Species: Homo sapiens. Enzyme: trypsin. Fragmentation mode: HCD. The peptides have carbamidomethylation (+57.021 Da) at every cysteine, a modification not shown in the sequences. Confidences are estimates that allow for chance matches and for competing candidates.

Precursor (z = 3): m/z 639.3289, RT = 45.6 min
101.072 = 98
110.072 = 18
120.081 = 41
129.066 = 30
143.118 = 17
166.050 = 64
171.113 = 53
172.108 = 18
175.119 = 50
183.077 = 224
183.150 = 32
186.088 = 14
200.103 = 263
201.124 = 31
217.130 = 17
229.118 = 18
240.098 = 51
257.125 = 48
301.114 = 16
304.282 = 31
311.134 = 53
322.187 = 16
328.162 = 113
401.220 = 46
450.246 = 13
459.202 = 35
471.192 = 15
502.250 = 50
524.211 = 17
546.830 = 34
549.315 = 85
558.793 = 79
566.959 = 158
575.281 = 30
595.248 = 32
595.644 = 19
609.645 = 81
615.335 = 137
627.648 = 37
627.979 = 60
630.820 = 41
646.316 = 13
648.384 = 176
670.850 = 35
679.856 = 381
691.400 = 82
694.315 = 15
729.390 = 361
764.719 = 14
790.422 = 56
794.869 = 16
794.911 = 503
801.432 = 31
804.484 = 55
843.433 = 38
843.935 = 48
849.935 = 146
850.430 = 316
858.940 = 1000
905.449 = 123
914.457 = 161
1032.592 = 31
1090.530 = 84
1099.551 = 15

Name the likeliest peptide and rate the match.
AQQMVEILSDENRNLR
Posterior probability: 0.99

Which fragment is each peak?
immonium Q 101.072
a2 172.108
y1 175.119
b2-NH3 183.077
b2 200.103
internal LS 201.124
internal VE 229.118
internal QQ 257.125
b3-NH3 311.134
b3 328.162
y6^2 401.220
b4 459.202
y8^2 502.250
y9^2 558.793
y10^2 615.335
y11-H2O^2 670.850
y11^2 679.856
y12^2 729.390
y13^2 794.911
y6 801.432
y14-H2O^2 849.935
y14-NH3^2 850.430
y14^2 858.940
y15-NH3^2 914.457
y9-NH3 1099.551

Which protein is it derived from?
Angiomotin (AMOT, Q4VCS5), residues 434 to 449.